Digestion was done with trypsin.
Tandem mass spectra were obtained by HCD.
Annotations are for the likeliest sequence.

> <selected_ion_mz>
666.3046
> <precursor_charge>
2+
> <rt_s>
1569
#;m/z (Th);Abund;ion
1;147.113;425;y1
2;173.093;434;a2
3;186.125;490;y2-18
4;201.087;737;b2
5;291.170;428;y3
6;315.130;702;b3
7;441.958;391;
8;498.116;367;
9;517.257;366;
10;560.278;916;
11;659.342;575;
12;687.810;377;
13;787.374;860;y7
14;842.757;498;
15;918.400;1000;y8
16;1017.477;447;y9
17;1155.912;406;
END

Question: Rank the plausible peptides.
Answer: AENVMGYEFSGK 99%

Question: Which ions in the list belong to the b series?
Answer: b2 and b3.

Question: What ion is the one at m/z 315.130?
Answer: The signal at m/z 315.130 corresponds to b3, namely the first 3 residues (AEN), charge 1+.

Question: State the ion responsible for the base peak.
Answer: The m/z 918.400 peak is y8, meaning the last 8 residues (MGYEFSGK), charge 1+.

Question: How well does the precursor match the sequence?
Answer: The calculated m/z comes out at 666.3005, for an error of +6.2 ppm.